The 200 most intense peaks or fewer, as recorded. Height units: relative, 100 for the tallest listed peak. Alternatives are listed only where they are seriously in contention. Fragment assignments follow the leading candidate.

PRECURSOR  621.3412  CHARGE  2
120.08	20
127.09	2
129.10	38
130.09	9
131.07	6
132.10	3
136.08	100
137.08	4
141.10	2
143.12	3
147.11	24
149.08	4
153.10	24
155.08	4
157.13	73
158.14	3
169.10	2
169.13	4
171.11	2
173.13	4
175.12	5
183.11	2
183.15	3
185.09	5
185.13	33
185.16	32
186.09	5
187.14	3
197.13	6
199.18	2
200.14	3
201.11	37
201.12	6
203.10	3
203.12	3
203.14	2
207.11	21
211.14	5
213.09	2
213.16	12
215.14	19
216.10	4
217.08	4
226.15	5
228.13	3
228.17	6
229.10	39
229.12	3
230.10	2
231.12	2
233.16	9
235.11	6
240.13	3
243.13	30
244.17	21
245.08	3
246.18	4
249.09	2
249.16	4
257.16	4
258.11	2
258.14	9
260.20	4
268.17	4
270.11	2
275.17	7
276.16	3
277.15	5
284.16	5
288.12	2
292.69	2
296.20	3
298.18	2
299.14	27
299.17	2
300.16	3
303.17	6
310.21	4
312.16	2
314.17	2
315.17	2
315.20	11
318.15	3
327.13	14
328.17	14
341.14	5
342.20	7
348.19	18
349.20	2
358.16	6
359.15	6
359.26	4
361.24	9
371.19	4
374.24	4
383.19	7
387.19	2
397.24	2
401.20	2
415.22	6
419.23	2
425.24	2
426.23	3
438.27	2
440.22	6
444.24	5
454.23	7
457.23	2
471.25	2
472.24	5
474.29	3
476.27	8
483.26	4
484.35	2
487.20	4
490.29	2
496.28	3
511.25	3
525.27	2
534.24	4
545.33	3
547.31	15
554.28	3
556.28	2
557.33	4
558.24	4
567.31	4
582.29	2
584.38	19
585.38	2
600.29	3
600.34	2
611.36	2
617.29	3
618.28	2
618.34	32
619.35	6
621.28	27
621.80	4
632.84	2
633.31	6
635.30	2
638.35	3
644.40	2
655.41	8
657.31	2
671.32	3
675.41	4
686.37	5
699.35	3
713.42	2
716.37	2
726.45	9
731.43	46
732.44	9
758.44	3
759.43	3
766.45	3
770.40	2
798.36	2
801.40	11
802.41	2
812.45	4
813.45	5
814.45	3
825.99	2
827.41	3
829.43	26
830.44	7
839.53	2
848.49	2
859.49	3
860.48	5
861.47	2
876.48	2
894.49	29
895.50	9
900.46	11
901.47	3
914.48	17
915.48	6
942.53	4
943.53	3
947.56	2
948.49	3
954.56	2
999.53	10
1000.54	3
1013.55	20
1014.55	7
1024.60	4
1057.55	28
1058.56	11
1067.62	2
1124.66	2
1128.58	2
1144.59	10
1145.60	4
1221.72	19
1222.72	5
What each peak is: 129.10: y1-H2O+, 130.09: y1-NH3+, 136.08: immonium Y, 137.08: immonium Y M+1, 147.11: y1+, 157.13: a2+, 158.14: a2+ M+1, 185.13: b2+, 258.11: int(AAD), 260.20: y2+, 270.11: int(ADT-H2O), 288.12: int(ADT), 348.19: b3+, 349.20: b3+ M+1, 359.15: int(AADT), 361.24: y3+, 371.19: int(LAAD), 401.20: int(ADTI), 419.23: int(YLAA), 440.22: int(IYY), 476.27: y4+, 483.26: a4+, 511.25: b4+, 547.31: y5+, 600.34: y6-H2O+, 618.34: y6+, 619.35: y6+ M+1, 713.42: y7-H2O+, 731.43: y7+, 732.44: y7+ M+1, 876.48: y8-H2O+, 894.49: y8+, 895.50: y8+ M+1, 1057.55: y9+, 1058.56: y9+ M+1
Match: AIYYLAADTIK, 99%
Theoretical neutral mass: 1240.6703 Da
Measured neutral mass: 1240.668 Da
Order not shown by the fragments: A1-I2

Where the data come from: This one is from Marchantia polymorpha. The protease used was trypsin. How were the spectra acquired? On Orbitrap Exploris 480, using HCD.